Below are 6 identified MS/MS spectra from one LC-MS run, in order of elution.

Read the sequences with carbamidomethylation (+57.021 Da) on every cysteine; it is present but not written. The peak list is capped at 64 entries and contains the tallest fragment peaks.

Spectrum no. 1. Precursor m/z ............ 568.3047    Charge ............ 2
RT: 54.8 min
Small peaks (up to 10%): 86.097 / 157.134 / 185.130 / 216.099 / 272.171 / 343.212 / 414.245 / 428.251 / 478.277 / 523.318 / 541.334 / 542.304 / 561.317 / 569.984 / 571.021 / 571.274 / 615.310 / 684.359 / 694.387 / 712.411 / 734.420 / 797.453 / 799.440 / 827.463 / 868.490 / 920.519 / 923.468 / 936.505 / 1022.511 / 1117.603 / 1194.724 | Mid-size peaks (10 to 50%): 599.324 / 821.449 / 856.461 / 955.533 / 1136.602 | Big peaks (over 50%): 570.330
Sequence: NTVSAQLFQK (90%)
Theoretical neutral mass: 1134.6033 Da
Backbone bonds with an ion: 3 of 9
Residues the ladder does not order: N1-T2, A5-K10
Peak assignments: y6 = 734.420; y7 +S = 821.449; y8 +V = 920.519; b2 +NT = 216.099; L/I immonium = 86.097

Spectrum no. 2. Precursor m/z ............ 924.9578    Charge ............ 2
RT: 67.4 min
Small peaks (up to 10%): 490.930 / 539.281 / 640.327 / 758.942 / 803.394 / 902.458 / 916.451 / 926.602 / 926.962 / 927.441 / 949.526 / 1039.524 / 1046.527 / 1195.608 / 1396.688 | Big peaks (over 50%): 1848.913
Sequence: (-17.03)-QVLENSGVHVYTGATYK (90%)
Theoretical neutral mass: 1847.9054 Da
Backbone bonds with an ion: 7 of 16
Residues the ladder does not order: Q1-E4, N5-S6, G7-V8, G13-K17
Peak assignments: y5 = 539.281; y6 +T = 640.327; y7 +Y = 803.394; y8 +V = 902.458; y9 +H = 1039.524; y11 +GV = 1195.608; y13 +NS = 1396.688; b10 = 1046.527; precursor-NH3(2+) = 916.451; precursor = 1848.913

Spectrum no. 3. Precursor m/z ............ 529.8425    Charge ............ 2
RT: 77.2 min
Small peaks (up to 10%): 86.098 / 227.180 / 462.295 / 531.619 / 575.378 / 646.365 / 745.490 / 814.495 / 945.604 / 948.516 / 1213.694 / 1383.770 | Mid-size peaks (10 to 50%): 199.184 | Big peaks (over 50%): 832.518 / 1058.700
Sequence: IISGILTTLK (99%)
Theoretical neutral mass: 1057.6747 Da
Backbone bonds with an ion: 5 of 9
Residues the ladder does not order: G4-I5, T7-K10
Peak assignments: y4 = 462.295; y5 +L = 575.378; y7 +GI = 745.490; y8 +S = 832.518; y9 +I = 945.604; a2 = 199.184; L/I immonium = 86.098

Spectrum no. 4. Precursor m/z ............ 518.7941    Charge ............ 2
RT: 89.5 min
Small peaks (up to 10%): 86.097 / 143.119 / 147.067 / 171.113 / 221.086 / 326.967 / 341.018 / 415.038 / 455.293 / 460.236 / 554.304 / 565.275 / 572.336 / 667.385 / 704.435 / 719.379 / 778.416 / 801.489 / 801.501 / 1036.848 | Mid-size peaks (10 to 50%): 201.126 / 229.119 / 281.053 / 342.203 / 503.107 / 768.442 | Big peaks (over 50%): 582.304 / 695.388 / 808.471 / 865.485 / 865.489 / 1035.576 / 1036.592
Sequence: DLILPFYR (90%)
Theoretical neutral mass: 1035.5753 Da
Backbone bonds with an ion: 3 of 7
Residues the ladder does not order: D1-L2, P5-R8
Peak assignments: y4 = 582.304; y5 +L = 695.388; y6 +I = 808.471; b2 +DL = 229.119; b3 +I = 342.203; y4-NH3 = 565.275; a2 = 201.126; L/I immonium = 86.097

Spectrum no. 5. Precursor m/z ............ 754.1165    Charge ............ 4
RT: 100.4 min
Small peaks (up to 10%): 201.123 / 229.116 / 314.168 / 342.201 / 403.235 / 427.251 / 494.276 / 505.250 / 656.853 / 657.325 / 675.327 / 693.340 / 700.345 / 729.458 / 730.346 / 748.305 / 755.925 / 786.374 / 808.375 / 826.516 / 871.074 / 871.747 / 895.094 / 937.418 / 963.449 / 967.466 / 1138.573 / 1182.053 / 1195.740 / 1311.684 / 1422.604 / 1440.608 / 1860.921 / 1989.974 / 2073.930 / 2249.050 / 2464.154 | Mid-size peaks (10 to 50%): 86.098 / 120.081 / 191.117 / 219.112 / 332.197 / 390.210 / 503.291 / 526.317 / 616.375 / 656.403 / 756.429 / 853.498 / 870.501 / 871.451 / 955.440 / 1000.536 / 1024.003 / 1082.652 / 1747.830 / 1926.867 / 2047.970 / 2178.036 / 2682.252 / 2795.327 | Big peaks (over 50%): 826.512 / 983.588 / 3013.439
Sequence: FALAFTNAMGEISEAEGHHPGLLTEWGK (90%)
Theoretical neutral mass: 3012.4440 Da
Backbone bonds with an ion: 13 of 27
Residues the ladder does not order: F1-A2, S13-H19, P20-E25, W26-K28
Peak assignments: y3 +WGK = 390.210; y9 = 1000.536; y16 = 1747.830; y17 +I = 1860.921; y18 +E = 1989.974; y19(2+) +G = 1024.003; y20 +M = 2178.036; y21 +A = 2249.050; y22(2+) +N = 1182.053; y23 +T = 2464.154; y24(3+) +F = 871.074; y25 +A = 2682.252; y26 +L = 2795.327; b2 +FA = 219.112; b3 +L = 332.197; b4 +A = 403.235; b9 = 967.466; a2 = 191.117; precursor = 3013.439; L/I immonium = 86.098; F immonium = 120.081

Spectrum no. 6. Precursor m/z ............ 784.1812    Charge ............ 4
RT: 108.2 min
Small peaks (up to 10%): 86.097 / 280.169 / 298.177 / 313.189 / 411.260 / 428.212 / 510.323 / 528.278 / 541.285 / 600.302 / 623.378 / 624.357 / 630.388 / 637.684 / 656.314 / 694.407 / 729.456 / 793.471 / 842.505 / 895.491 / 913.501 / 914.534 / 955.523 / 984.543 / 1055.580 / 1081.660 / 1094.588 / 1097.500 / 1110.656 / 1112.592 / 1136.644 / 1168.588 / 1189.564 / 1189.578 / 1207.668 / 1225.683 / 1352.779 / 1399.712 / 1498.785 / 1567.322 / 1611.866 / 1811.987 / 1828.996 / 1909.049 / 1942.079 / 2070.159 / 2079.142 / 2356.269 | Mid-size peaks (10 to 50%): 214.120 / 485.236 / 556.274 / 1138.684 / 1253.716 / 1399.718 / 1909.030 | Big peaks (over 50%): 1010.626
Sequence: AGALTVSELAAAGLPSLLVPLPHAIDDHQTR (90%)
Theoretical neutral mass: 3132.6931 Da
Backbone bonds with an ion: 13 of 30
Residues the ladder does not order: A1-L4, T5-A10, S16-L17, P20-L21, P22-D26, H28-R31
Peak assignments: y4 = 541.285; y5 +D = 656.314; y10 = 1189.564; y12 +PL = 1399.712; y13 +V = 1498.785; y14 +L = 1611.866; y16 +SL = 1811.987; y17 +P = 1909.030; y19 +GL = 2079.142; b4 = 313.189; b10 = 913.501; b11 +A = 984.543; b12 +A = 1055.580; b13 +G = 1112.592; b14 +L = 1225.683; b10-H2O = 895.491; b13-H2O = 1094.588; b14-H2O = 1207.668; AAA internal = 214.120; LPS-H2O internal = 280.169; LPS internal = 298.177; LPSL internal = 411.260; L/I immonium = 86.097

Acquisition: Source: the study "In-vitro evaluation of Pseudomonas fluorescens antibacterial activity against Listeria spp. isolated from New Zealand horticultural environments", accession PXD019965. This sample is of Pseudomonas fluorescens origin. Pseudomonas fluorescens isolates from an apple packhouse that inhibit Listeria on solid media were profiled by whole-cell lysate proteomics to compare secretion system proteins, especially the type VI secretion system, among strains. Four strains were analysed. Conditions of this sample: material: cells; medium: BHI broth; time: 24 h growth; extract: whole-cell lysate, tryptic digest. Digestion of the proteins employed trypsin. Acquisition instrument: TripleTOF 6600.